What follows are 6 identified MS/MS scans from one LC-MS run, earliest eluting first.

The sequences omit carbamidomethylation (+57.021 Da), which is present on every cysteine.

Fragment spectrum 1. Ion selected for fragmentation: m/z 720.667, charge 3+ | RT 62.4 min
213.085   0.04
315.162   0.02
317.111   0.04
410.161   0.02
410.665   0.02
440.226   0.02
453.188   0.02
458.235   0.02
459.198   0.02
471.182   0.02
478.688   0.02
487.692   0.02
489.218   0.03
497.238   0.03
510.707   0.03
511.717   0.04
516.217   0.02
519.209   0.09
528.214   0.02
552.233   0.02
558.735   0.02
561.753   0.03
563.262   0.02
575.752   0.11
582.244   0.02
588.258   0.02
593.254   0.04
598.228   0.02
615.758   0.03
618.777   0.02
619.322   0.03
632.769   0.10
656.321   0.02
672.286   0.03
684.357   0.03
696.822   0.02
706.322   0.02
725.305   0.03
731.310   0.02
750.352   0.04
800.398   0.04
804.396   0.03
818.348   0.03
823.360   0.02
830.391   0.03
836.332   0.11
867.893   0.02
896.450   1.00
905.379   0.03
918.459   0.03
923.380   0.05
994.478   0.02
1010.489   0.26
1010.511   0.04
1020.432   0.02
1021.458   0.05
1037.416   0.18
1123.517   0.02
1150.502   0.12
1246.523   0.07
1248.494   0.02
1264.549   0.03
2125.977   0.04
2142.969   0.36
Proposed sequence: KSDDFQDSNLNPDYLNFK (0.90)
Theoretical neutral mass: 2158.9807 Da
Ions assigned:
213.085   0.04 <int. PD>
315.162   0.02 <n/a>
317.111   0.04 <int. DSN>
410.161   0.02 <b7-NH3++>
410.665   0.02 <n/a>
440.226   0.02 <n/a>
453.188   0.02 <b8-H2O++>
458.235   0.02 <n/a>
459.198   0.02 <n/a>
471.182   0.02 <n/a>
478.688   0.02 <n/a>
487.692   0.02 <n/a>
489.218   0.03 <n/a>
497.238   0.03 <y8-NH3++>
510.707   0.03 <b9-NH3++>
511.717   0.04 <n/a>
516.217   0.02 <n/a>
519.209   0.09 <b9++>
528.214   0.02 <n/a>
552.233   0.02 <n/a>
558.735   0.02 <n/a>
561.753   0.03 <n/a>
563.262   0.02 <n/a>
575.752   0.11 <b10++>
582.244   0.02 <n/a>
588.258   0.02 <n/a>
593.254   0.04 <b5>
598.228   0.02 <n/a>
615.758   0.03 <n/a>
618.777   0.02 <n/a>
619.322   0.03 <y10++>
632.769   0.10 <b11++>
656.321   0.02 <n/a>
672.286   0.03 <b12-H2O++>
684.357   0.03 <n/a>
696.822   0.02 <n/a>
706.322   0.02 <n/a>
725.305   0.03 <n/a>
731.310   0.02 <n/a>
750.352   0.04 <n/a>
800.398   0.04 <n/a>
804.396   0.03 <n/a>
818.348   0.03 <n/a>
823.360   0.02 <n/a>
830.391   0.03 <n/a>
836.332   0.11 <b7>
867.893   0.02 <b15-H2O++>
896.450   1.00 <y7>
905.379   0.03 <b8-H2O>
918.459   0.03 <n/a>
923.380   0.05 <b8>
994.478   0.02 <n/a>
1010.489   0.26 <y8>
1010.511   0.04 <n/a>
1020.432   0.02 <n/a>
1021.458   0.05 <n/a>
1037.416   0.18 <b9>
1123.517   0.02 <n/a>
1150.502   0.12 <b10>
1246.523   0.07 <b11-H2O>
1248.494   0.02 <n/a>
1264.549   0.03 <b11>
2125.977   0.04 <n/a>
2142.969   0.36 <n/a>

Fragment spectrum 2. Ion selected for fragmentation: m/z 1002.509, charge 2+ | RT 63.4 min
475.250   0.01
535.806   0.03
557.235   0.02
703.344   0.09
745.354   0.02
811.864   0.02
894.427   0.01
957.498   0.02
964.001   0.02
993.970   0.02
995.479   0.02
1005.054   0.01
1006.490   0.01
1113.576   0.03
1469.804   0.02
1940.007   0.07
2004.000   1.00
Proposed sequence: CNLM(ox)LDKIPTVPMAQEK (0.90)
Theoretical neutral mass: 2002.9890 Da
Ions assigned:
475.250   0.01 <y4>
535.806   0.03 <n/a>
557.235   0.02 <n/a>
703.344   0.09 <y6>
745.354   0.02 <n/a>
811.864   0.02 <n/a>
894.427   0.01 <n/a>
957.498   0.02 <n/a>
964.001   0.02 <n/a>
993.970   0.02 <parent-NH3++>
995.479   0.02 <n/a>
1005.054   0.01 <n/a>
1006.490   0.01 <n/a>
1113.576   0.03 <y10>
1469.804   0.02 <y13>
1940.007   0.07 <n/a>
2004.000   1.00 <parent>

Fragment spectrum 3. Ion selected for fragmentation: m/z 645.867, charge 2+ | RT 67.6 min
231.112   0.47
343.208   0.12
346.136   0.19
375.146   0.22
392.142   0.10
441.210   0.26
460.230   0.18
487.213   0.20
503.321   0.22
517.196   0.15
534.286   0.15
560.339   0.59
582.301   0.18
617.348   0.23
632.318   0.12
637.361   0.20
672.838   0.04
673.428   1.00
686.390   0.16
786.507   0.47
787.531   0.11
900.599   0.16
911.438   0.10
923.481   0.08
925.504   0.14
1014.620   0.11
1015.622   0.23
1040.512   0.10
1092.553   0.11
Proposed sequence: EFDILIGDIKK (0.99)
Theoretical neutral mass: 1289.7231 Da
Ions assigned:
231.112   0.47 <n/a>
343.208   0.12 <n/a>
346.136   0.19 <n/a>
375.146   0.22 <n/a>
392.142   0.10 <b3>
441.210   0.26 <n/a>
460.230   0.18 <n/a>
487.213   0.20 <b4-H2O>
503.321   0.22 <y4>
517.196   0.15 <n/a>
534.286   0.15 <n/a>
560.339   0.59 <y5>
582.301   0.18 <n/a>
617.348   0.23 <n/a>
632.318   0.12 <n/a>
637.361   0.20 <parent-NH3++>
672.838   0.04 <n/a>
673.428   1.00 <y6>
686.390   0.16 <n/a>
786.507   0.47 <y7>
787.531   0.11 <n/a>
900.599   0.16 <n/a>
911.438   0.10 <n/a>
923.481   0.08 <n/a>
925.504   0.14 <n/a>
1014.620   0.11 <y9>
1015.622   0.23 <n/a>
1040.512   0.10 <n/a>
1092.553   0.11 <n/a>

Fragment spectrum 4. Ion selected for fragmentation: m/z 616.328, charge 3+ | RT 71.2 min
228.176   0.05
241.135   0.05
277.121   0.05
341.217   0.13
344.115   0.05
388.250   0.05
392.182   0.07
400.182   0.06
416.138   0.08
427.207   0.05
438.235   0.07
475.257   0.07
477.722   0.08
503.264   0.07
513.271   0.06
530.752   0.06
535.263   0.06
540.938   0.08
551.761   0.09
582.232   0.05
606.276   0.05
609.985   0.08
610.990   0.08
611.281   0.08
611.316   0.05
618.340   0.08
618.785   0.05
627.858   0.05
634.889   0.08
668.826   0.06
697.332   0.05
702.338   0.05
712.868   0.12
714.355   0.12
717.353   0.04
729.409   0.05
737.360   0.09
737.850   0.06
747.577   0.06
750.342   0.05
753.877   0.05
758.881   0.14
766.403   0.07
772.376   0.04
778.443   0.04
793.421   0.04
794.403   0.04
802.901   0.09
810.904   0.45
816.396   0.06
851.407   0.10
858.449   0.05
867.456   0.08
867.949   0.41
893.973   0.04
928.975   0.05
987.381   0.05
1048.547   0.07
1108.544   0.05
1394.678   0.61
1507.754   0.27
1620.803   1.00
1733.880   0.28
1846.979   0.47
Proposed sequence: ILNLGDLKEHFEGFSK (0.99)
Theoretical neutral mass: 1845.9625 Da
Ions assigned:
228.176   0.05 <n/a>
241.135   0.05 <n/a>
277.121   0.05 <n/a>
341.217   0.13 <b3>
344.115   0.05 <n/a>
388.250   0.05 <n/a>
392.182   0.07 <n/a>
400.182   0.06 <int. NLGD>
416.138   0.08 <n/a>
427.207   0.05 <n/a>
438.235   0.07 <y4>
475.257   0.07 <n/a>
477.722   0.08 <n/a>
503.264   0.07 <n/a>
513.271   0.06 <n/a>
530.752   0.06 <n/a>
535.263   0.06 <n/a>
540.938   0.08 <y14+++>
551.761   0.09 <n/a>
582.232   0.05 <n/a>
606.276   0.05 <n/a>
609.985   0.08 <n/a>
610.990   0.08 <n/a>
611.281   0.08 <n/a>
611.316   0.05 <y10++>
618.340   0.08 <n/a>
618.785   0.05 <n/a>
627.858   0.05 <n/a>
634.889   0.08 <n/a>
668.826   0.06 <y11++>
697.332   0.05 <y12++>
702.338   0.05 <n/a>
712.868   0.12 <n/a>
714.355   0.12 <y6>
717.353   0.04 <n/a>
729.409   0.05 <n/a>
737.360   0.09 <n/a>
737.850   0.06 <n/a>
747.577   0.06 <n/a>
750.342   0.05 <n/a>
753.877   0.05 <y13++>
758.881   0.14 <n/a>
766.403   0.07 <n/a>
772.376   0.04 <n/a>
778.443   0.04 <n/a>
793.421   0.04 <n/a>
794.403   0.04 <n/a>
802.901   0.09 <n/a>
810.904   0.45 <y14++>
816.396   0.06 <n/a>
851.407   0.10 <y7>
858.449   0.05 <y15-H2O++>
867.456   0.08 <y15++>
867.949   0.41 <n/a>
893.973   0.04 <n/a>
928.975   0.05 <n/a>
987.381   0.05 <n/a>
1048.547   0.07 <n/a>
1108.544   0.05 <y9>
1394.678   0.61 <n/a>
1507.754   0.27 <n/a>
1620.803   1.00 <y14>
1733.880   0.28 <y15>
1846.979   0.47 <parent>

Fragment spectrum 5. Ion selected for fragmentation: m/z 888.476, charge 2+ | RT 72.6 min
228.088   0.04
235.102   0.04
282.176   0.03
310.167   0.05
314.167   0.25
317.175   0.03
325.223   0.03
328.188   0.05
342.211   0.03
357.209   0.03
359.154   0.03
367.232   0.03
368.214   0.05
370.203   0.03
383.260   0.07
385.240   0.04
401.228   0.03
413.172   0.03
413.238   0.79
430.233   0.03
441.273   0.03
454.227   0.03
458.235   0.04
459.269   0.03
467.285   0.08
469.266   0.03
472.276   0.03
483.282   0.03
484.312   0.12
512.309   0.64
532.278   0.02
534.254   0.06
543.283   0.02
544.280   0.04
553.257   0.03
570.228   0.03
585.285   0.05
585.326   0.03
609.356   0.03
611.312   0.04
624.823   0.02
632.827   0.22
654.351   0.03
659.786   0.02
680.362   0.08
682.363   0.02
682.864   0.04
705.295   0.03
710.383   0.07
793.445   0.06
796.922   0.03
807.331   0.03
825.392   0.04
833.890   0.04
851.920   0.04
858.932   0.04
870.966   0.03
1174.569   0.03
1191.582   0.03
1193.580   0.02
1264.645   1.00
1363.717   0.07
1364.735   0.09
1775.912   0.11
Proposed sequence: AIEVVPGTTDLGFTEVK (0.90)
Theoretical neutral mass: 1774.9353 Da
Ions assigned:
228.088   0.04 <n/a>
235.102   0.04 <n/a>
282.176   0.03 <n/a>
310.167   0.05 <n/a>
314.167   0.25 <b3>
317.175   0.03 <n/a>
325.223   0.03 <n/a>
328.188   0.05 <int. EVV>
342.211   0.03 <n/a>
357.209   0.03 <y3-H2O>
359.154   0.03 <n/a>
367.232   0.03 <n/a>
368.214   0.05 <n/a>
370.203   0.03 <n/a>
383.260   0.07 <n/a>
385.240   0.04 <n/a>
401.228   0.03 <n/a>
413.172   0.03 <n/a>
413.238   0.79 <b4>
430.233   0.03 <n/a>
441.273   0.03 <int. IEVV>
454.227   0.03 <n/a>
458.235   0.04 <n/a>
459.269   0.03 <n/a>
467.285   0.08 <n/a>
469.266   0.03 <n/a>
472.276   0.03 <n/a>
483.282   0.03 <n/a>
484.312   0.12 <a5>
512.309   0.64 <b5>
532.278   0.02 <n/a>
534.254   0.06 <n/a>
543.283   0.02 <n/a>
544.280   0.04 <n/a>
553.257   0.03 <n/a>
570.228   0.03 <n/a>
585.285   0.05 <int. PGTTDL>
585.326   0.03 <n/a>
609.356   0.03 <b6>
611.312   0.04 <n/a>
624.823   0.02 <n/a>
632.827   0.22 <y12++>
654.351   0.03 <n/a>
659.786   0.02 <n/a>
680.362   0.08 <y6>
682.363   0.02 <y13++>
682.864   0.04 <y13++ M+1>
705.295   0.03 <n/a>
710.383   0.07 <n/a>
793.445   0.06 <y7>
796.922   0.03 <n/a>
807.331   0.03 <n/a>
825.392   0.04 <n/a>
833.890   0.04 <n/a>
851.920   0.04 <n/a>
858.932   0.04 <n/a>
870.966   0.03 <n/a>
1174.569   0.03 <n/a>
1191.582   0.03 <n/a>
1193.580   0.02 <n/a>
1264.645   1.00 <y12>
1363.717   0.07 <y13>
1364.735   0.09 <n/a>
1775.912   0.11 <n/a>

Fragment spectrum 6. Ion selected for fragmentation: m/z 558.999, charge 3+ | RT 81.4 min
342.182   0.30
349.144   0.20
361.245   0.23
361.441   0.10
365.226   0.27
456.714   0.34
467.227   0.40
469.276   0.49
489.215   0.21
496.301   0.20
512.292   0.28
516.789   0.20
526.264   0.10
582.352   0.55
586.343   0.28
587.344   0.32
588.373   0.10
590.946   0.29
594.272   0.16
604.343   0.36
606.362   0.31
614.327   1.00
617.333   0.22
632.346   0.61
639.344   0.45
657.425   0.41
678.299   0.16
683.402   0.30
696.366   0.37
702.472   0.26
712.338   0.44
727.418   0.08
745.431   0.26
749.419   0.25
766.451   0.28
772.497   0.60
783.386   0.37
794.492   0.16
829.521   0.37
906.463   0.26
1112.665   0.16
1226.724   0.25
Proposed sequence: IFGINSLTGAINIITK (0.90)
Theoretical neutral mass: 1673.9716 Da
Ions assigned:
342.182   0.30 <n/a>
349.144   0.20 <n/a>
361.245   0.23 <y3>
361.441   0.10 <n/a>
365.226   0.27 <n/a>
456.714   0.34 <n/a>
467.227   0.40 <n/a>
469.276   0.49 <n/a>
489.215   0.21 <n/a>
496.301   0.20 <n/a>
512.292   0.28 <n/a>
516.789   0.20 <n/a>
526.264   0.10 <n/a>
582.352   0.55 <n/a>
586.343   0.28 <n/a>
587.344   0.32 <n/a>
588.373   0.10 <y5>
590.946   0.29 <n/a>
594.272   0.16 <n/a>
604.343   0.36 <n/a>
606.362   0.31 <n/a>
614.327   1.00 <b6-H2O>
617.333   0.22 <n/a>
632.346   0.61 <b6>
639.344   0.45 <n/a>
657.425   0.41 <n/a>
678.299   0.16 <n/a>
683.402   0.30 <n/a>
696.366   0.37 <n/a>
702.472   0.26 <n/a>
712.338   0.44 <n/a>
727.418   0.08 <b7-H2O>
745.431   0.26 <b7>
749.419   0.25 <n/a>
766.451   0.28 <n/a>
772.497   0.60 <y7>
783.386   0.37 <n/a>
794.492   0.16 <n/a>
829.521   0.37 <y8>
906.463   0.26 <n/a>
1112.665   0.16 <y11-H2O>
1226.724   0.25 <y12-H2O>

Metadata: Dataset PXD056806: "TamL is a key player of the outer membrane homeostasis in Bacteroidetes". In terms of species, the sample is from Flavobacterium johnsoniae. The study asks what the TamA-like lipoprotein TamL does in the Bacteroidota Flavobacterium johnsoniae, using an IPTG-controlled TamL depletion strain. Cells were grown with IPTG (TamL expressed) or without it (TamL depleted), and outer membrane fractions and outer membrane vesicles were compared by label-free proteomics, with lipidomics and pull-downs as further analyses. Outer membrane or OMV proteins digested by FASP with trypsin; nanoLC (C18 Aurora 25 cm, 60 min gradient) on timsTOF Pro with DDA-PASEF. Recorded for this sample: medium: CYE medium. The protease used was trypsin. Note that the instrument was timsTOF Pro.